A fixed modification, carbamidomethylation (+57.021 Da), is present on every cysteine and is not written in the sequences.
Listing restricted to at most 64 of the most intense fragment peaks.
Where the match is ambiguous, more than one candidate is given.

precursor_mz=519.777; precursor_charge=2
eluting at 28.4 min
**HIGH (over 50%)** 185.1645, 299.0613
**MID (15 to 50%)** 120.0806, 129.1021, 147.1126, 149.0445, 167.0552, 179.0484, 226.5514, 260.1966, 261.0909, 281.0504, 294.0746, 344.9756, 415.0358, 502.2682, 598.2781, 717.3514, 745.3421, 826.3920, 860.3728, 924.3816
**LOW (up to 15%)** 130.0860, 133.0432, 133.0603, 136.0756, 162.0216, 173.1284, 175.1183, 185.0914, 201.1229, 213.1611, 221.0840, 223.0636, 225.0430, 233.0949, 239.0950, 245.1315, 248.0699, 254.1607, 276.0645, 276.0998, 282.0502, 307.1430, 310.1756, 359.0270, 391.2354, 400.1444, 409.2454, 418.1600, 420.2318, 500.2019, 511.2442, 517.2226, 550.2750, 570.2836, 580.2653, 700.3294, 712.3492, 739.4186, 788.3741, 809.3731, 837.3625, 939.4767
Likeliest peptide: VINSTDVYK - very high
Chemical formula: C46H75N11O16 | Monoisotopic mass: 1037.5393 Da | Share of listed intensity explained: 26% | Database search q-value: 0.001 | Observed mass: 1037.539 Da
Matched peaks: 185.1645 a2, 826.3920 y7, 147.1126 y1, 129.1021 y1-H2O, 136.0756 immonium Y, 213.1611 b2, 130.0860 y1-NH3, 310.1756 y2, 712.3492 y6, 809.3731 y7-NH3, 939.4767 y8, 391.2354 y3-H2O, 409.2454 y3

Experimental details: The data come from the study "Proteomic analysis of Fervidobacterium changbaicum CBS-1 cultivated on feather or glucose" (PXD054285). Origin (species): Fervidobacterium changbaicum. The digestion used trypsin. Data acquired on Orbitrap Exploris 480.